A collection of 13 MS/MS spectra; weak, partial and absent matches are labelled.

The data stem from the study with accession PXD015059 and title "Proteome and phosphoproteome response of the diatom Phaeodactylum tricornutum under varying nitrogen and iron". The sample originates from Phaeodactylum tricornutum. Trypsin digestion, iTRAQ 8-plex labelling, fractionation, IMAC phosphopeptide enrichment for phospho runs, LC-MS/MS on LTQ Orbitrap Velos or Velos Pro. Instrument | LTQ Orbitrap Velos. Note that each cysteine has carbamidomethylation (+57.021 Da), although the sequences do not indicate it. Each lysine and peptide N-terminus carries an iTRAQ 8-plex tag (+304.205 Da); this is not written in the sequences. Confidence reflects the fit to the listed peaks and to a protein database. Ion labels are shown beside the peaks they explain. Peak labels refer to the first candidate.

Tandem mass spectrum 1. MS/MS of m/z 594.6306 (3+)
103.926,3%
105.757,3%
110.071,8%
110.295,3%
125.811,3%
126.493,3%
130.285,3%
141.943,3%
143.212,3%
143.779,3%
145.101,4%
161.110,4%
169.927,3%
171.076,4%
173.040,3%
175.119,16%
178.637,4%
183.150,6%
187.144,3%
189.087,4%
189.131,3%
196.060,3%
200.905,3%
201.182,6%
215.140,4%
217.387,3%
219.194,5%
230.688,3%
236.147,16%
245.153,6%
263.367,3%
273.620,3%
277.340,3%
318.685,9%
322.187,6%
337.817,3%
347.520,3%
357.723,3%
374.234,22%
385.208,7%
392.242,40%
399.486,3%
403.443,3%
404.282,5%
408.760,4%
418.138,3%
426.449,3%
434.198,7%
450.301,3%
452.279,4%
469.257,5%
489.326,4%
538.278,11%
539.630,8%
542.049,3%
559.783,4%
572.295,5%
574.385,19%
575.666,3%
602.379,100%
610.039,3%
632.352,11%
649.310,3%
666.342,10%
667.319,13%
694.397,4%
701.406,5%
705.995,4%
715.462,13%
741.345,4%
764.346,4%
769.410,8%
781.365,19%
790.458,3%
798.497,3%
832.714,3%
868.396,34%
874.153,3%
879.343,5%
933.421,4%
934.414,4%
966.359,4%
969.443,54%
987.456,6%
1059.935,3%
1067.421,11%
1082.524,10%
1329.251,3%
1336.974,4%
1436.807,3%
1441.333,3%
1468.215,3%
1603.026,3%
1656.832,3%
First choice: none found

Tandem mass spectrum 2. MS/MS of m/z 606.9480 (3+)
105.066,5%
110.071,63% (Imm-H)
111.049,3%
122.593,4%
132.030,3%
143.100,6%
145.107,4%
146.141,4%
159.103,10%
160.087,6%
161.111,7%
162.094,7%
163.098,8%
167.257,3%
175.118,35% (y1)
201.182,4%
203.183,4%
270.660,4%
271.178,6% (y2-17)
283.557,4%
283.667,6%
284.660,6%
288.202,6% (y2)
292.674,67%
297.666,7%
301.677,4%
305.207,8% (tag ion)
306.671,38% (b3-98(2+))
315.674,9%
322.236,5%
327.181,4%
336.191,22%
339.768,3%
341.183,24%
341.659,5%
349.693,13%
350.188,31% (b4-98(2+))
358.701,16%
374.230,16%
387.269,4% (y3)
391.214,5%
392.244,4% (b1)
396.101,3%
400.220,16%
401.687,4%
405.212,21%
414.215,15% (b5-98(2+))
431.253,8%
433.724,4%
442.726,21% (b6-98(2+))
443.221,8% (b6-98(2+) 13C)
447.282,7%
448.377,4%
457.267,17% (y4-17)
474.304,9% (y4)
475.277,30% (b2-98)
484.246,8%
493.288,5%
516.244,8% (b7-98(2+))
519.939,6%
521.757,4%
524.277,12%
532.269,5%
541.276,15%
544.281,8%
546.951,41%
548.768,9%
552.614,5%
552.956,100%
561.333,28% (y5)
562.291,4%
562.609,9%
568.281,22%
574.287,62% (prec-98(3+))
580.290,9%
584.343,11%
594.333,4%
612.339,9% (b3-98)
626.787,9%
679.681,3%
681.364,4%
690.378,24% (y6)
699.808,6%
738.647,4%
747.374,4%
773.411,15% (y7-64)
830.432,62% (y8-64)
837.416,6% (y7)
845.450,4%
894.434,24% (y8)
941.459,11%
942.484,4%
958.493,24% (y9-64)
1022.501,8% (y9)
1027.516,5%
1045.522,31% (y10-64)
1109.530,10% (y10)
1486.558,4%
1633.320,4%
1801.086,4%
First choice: ST[+79.9663]HSQGM[+15.9949]ESSVLR
ID confidence: low
Competing matches: STHS[+79.9663]QGM[+15.9949]ESSVLR (very low); S[+79.9663]THSQGM[+15.9949]ESSVLR (very low)
The fragments leave the site open.

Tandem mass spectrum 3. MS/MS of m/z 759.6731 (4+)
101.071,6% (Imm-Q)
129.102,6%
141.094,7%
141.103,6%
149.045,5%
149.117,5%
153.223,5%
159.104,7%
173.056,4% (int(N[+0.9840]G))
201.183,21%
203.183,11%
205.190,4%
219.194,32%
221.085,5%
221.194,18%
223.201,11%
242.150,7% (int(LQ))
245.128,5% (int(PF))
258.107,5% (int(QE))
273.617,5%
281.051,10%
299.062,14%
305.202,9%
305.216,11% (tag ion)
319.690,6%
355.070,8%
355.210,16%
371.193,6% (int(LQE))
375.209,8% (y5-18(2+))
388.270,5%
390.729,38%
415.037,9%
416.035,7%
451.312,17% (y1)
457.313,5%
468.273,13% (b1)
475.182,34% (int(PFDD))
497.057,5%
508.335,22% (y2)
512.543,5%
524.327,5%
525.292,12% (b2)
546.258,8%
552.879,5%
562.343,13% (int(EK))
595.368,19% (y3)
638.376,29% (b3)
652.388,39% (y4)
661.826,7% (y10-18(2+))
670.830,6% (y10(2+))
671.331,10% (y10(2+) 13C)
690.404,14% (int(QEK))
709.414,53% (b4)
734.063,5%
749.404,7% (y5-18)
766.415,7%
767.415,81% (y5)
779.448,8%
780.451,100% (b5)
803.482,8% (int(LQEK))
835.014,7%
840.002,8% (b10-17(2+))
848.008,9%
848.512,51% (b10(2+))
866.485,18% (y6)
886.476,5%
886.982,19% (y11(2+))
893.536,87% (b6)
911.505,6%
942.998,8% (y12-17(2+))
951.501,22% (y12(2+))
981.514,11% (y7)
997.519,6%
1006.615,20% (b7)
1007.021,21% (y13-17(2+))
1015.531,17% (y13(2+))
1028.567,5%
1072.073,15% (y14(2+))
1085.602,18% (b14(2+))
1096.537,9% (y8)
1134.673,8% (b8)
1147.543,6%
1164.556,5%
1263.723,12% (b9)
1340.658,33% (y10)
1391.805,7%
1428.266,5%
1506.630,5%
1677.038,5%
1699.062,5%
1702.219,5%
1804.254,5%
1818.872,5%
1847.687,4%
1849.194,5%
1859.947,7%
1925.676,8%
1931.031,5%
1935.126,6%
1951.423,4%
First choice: YGLAALLQEKPFDDVN[+0.9840]GSGK
ID confidence: high
Calculated monoisotopic mass: 3034.6743 Da | Intensity explained: 67% | Bonds covered: 18 of 19

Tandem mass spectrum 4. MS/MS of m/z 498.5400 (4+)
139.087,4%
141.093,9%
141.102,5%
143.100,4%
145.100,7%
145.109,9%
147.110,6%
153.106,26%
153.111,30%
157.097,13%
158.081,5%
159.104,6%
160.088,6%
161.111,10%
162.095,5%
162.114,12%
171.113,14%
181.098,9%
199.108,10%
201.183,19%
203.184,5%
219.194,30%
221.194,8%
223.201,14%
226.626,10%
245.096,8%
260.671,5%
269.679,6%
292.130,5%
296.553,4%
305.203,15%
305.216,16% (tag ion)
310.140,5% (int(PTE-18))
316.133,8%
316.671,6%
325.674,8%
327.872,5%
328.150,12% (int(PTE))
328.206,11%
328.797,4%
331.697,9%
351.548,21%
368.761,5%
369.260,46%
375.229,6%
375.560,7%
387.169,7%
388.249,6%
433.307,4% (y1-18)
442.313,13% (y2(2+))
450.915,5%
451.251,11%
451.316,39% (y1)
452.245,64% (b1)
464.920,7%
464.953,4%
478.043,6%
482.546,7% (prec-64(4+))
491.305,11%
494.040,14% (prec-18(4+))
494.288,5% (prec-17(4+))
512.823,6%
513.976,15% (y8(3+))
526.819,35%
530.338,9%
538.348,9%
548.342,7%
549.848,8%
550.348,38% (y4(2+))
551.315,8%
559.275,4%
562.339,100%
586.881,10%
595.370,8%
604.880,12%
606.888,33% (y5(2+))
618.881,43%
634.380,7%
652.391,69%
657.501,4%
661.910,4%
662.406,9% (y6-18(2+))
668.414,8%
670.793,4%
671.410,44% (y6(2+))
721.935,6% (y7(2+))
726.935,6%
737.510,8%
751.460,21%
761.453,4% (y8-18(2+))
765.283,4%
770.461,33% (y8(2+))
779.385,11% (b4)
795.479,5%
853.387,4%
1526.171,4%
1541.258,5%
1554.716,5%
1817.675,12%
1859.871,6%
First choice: M[+15.9949]PTELTDKK
ID confidence: very high
Calculated monoisotopic mass: 1990.1537 Da | Intensity explained: 28% | Bonds covered: 7 of 8

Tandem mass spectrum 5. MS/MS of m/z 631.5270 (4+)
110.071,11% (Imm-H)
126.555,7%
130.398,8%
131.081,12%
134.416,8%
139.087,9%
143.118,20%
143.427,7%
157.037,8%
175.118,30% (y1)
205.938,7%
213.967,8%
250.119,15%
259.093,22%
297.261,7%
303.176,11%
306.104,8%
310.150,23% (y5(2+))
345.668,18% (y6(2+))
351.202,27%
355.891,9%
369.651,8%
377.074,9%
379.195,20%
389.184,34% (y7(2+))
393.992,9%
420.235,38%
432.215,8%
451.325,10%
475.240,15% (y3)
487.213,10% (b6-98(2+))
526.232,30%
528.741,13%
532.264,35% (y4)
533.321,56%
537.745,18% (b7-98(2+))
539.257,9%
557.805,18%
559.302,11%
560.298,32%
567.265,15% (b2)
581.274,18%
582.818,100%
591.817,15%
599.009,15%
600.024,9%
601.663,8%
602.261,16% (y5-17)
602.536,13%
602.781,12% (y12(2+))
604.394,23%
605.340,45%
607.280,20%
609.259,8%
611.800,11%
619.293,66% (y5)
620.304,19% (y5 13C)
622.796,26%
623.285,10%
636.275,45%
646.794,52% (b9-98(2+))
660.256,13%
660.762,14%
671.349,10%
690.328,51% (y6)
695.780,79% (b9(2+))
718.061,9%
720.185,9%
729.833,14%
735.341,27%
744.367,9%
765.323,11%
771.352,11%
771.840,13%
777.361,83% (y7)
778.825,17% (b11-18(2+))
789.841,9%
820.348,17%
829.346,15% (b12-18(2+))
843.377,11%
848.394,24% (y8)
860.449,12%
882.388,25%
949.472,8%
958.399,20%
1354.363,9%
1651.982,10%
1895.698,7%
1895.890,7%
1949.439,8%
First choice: M[+15.9949]DES[+79.9663]AHTFAPSTASASGHYR
ID confidence: high
Calculated monoisotopic mass: 2522.0840 Da | Intensity explained: 37% | Bonds covered: 10 of 19

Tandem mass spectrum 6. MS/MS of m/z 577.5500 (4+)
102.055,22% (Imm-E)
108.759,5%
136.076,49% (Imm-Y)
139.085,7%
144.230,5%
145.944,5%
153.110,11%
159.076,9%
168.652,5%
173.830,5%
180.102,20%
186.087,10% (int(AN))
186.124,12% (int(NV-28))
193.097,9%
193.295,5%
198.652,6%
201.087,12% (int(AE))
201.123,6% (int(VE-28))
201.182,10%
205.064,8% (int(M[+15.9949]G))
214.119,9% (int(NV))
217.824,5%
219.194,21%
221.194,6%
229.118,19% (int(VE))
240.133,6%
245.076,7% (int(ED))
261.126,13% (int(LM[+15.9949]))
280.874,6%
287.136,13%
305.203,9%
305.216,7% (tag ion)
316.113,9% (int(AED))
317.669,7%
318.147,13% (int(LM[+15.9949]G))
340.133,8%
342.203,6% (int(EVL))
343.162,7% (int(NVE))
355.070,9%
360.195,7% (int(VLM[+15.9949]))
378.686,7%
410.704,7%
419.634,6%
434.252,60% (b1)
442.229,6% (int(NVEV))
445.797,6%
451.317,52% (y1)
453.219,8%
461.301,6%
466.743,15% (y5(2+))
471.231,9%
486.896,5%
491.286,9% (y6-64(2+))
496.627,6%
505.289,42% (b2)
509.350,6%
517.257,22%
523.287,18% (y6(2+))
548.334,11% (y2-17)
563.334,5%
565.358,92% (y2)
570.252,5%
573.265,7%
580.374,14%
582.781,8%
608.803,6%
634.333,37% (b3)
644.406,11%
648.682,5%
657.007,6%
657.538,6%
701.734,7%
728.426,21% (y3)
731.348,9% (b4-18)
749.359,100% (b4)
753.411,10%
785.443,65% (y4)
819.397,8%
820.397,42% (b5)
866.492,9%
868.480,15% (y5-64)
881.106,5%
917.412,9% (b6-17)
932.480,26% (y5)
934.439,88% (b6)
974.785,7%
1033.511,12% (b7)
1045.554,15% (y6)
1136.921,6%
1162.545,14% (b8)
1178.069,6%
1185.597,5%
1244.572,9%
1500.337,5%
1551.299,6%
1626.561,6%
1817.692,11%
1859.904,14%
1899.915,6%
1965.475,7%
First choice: EAEDANVEVLM[+15.9949]GYNK picked at isotope +1
ID confidence: very high
Calculated monoisotopic mass: 2305.1721 Da | Intensity explained: 67% | Bonds covered: 14 of 14

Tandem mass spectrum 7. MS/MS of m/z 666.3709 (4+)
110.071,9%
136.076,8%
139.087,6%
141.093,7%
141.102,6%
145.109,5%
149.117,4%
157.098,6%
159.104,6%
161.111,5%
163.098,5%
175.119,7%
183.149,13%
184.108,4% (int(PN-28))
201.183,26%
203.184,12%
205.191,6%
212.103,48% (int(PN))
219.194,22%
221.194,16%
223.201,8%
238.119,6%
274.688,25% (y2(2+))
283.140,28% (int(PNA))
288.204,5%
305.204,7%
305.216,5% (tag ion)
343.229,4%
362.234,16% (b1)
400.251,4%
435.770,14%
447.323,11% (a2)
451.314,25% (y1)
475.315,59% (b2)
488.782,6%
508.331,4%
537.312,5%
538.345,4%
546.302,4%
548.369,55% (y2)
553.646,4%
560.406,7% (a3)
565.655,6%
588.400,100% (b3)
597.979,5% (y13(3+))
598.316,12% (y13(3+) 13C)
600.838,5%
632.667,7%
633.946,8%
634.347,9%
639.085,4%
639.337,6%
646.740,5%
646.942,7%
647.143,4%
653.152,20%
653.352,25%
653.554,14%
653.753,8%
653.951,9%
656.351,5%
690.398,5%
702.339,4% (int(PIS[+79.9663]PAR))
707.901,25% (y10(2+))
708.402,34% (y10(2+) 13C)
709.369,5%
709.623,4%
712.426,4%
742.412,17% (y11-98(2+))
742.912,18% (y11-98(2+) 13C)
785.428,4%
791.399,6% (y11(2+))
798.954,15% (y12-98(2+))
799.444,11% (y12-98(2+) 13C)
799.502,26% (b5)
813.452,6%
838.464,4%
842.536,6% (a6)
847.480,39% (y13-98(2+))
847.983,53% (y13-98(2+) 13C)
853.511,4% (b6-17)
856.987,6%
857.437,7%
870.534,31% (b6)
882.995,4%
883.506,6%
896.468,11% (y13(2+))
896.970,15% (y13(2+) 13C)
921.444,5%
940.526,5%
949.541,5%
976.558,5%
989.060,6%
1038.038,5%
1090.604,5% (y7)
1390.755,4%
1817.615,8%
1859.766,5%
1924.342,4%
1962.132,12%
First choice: GILPNAPIS[+79.9663]PARPNETTPK picked at isotope +1
ID confidence: very high
Calculated monoisotopic mass: 2660.4512 Da | Intensity explained: 59% | Bonds covered: 10 of 18

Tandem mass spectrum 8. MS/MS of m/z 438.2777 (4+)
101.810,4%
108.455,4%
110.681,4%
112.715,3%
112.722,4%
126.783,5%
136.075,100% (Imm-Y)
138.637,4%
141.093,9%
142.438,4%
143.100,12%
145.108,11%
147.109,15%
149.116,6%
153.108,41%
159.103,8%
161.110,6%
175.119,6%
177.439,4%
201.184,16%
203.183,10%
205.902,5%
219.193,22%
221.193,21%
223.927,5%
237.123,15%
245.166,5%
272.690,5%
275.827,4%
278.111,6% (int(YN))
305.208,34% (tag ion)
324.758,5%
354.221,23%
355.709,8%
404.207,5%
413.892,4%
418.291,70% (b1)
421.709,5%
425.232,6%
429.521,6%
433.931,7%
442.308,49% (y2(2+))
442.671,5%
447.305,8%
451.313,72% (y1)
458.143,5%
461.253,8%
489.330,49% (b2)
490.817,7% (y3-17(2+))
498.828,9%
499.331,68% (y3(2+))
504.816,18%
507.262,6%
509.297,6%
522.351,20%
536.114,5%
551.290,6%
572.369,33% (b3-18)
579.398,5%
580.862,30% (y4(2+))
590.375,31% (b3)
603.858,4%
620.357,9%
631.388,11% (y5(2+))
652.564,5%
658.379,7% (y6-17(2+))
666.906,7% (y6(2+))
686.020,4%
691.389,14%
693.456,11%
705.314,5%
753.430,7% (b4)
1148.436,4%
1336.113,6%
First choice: LATYNKK
ID confidence: very high
Calculated monoisotopic mass: 1749.0917 Da | Intensity explained: 54% | Bonds covered: 6 of 6

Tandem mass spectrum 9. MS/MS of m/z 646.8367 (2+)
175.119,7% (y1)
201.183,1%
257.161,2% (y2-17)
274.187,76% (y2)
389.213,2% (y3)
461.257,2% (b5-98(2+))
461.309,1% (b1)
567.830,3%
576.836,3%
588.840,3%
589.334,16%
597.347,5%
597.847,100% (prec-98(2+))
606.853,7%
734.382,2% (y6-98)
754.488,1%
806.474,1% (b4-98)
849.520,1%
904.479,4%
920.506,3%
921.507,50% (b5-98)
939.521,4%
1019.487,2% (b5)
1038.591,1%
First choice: RLYS[+79.9663]DVR
ID confidence: very high
Calculated monoisotopic mass: 1291.6593 Da | Intensity explained: 82% | Bonds covered: 4 of 6

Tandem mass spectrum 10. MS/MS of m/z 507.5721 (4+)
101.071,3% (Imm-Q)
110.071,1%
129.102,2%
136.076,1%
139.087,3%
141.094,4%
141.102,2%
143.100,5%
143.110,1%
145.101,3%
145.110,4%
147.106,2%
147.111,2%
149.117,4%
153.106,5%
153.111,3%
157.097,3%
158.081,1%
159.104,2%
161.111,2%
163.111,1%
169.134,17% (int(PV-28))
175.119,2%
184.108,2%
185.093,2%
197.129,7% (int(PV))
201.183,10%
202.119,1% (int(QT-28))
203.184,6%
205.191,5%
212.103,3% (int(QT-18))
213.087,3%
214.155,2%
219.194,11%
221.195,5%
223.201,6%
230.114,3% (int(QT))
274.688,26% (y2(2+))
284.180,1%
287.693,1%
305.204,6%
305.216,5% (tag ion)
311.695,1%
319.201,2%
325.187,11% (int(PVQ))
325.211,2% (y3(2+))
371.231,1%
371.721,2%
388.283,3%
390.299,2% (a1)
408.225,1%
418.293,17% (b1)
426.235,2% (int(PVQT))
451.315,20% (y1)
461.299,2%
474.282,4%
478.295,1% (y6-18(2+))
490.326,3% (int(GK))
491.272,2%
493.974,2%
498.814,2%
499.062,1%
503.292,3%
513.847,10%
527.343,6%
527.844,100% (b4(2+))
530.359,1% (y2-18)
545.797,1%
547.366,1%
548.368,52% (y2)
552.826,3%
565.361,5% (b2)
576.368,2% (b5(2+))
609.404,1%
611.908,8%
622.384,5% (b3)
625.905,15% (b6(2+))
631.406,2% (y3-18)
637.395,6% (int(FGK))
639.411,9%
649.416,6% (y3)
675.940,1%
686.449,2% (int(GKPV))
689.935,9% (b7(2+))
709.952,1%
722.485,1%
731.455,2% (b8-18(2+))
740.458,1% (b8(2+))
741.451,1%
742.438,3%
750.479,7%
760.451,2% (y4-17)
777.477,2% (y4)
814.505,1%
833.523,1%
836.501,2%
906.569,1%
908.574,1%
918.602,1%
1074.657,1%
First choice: LFGKPVQTPK
ID confidence: very high
Calculated monoisotopic mass: 2026.2707 Da | Intensity explained: 62% | Bonds covered: 9 of 9

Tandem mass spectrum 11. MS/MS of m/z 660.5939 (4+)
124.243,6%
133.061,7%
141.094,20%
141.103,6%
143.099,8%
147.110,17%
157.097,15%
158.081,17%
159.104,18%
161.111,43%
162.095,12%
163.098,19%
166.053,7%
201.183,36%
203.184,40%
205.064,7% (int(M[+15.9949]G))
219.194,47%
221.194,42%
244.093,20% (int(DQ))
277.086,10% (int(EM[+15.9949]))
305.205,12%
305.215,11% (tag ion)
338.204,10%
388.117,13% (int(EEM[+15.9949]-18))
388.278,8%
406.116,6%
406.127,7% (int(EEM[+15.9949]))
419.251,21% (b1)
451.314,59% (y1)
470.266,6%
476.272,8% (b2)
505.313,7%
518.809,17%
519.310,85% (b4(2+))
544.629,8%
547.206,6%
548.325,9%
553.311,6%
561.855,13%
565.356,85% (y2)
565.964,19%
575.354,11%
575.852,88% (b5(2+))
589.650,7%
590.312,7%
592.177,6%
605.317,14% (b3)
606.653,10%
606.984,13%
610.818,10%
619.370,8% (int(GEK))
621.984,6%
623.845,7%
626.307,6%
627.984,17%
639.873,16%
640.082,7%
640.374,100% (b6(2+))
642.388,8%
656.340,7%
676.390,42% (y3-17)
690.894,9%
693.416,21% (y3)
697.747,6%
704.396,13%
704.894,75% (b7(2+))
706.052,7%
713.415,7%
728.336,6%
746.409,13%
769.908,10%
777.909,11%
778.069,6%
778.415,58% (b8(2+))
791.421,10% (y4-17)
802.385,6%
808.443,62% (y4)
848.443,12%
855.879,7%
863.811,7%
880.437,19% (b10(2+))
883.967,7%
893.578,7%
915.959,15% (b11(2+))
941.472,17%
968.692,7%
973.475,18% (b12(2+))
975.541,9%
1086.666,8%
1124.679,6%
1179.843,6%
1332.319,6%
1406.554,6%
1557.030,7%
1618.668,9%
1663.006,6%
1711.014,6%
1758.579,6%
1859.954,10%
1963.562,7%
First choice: NGEKIEEM[+15.9949]M[+15.9949]GADQNK picked at isotope +1
ID confidence: very high
Calculated monoisotopic mass: 2637.3506 Da | Intensity explained: 49% | Bonds covered: 13 of 14

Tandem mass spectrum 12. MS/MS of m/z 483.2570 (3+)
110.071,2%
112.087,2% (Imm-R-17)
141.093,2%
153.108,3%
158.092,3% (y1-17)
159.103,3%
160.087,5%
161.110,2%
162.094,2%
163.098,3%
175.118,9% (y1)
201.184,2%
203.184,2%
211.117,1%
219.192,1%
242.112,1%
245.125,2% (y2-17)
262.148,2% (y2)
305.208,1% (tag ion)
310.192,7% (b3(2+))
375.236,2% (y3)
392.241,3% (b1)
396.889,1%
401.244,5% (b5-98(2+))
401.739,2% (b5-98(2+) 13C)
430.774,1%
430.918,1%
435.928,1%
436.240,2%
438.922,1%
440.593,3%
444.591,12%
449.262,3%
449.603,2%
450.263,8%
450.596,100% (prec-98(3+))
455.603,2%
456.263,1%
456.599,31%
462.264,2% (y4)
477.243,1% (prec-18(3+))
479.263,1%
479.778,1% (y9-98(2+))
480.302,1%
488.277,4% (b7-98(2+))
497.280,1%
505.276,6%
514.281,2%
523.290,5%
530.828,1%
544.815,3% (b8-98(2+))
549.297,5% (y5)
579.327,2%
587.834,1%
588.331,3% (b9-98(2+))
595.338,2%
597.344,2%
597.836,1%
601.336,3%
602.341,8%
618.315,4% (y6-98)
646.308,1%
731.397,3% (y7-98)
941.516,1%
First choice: SARLS[+79.9663]SSISR
ID confidence: very high
Calculated monoisotopic mass: 1446.7499 Da | Intensity explained: 55% | Bonds covered: 7 of 9

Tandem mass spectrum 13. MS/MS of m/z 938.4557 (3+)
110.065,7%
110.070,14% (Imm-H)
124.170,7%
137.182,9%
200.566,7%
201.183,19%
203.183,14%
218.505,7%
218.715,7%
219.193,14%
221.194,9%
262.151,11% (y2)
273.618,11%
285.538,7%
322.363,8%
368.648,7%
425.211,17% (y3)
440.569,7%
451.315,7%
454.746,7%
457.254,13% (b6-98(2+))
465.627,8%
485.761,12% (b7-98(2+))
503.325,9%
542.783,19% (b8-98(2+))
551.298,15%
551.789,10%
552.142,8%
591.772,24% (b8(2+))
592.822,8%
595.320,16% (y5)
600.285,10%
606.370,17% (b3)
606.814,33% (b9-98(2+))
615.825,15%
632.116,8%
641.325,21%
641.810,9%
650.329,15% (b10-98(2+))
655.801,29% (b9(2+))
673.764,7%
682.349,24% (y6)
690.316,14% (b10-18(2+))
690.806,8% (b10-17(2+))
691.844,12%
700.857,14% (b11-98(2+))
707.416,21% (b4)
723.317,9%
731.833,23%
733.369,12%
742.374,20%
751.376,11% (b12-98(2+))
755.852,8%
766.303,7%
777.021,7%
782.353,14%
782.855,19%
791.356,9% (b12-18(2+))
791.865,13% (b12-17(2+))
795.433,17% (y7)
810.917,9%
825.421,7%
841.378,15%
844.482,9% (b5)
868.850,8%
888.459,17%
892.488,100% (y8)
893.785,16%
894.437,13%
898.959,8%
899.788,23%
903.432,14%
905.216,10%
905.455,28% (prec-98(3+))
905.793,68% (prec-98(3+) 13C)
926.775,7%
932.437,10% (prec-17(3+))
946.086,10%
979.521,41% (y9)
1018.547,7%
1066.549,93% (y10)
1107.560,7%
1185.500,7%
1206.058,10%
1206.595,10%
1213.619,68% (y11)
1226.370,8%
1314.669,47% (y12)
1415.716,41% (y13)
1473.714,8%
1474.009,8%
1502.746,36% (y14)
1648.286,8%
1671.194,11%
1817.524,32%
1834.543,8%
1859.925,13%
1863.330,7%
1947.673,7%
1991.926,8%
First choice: TSLTHS[+79.9663]GNQSTTFSSPLSGIYSR picked at isotope +1
ID confidence: very high
Calculated monoisotopic mass: 2811.3383 Da | Intensity explained: 55% | Bonds covered: 16 of 22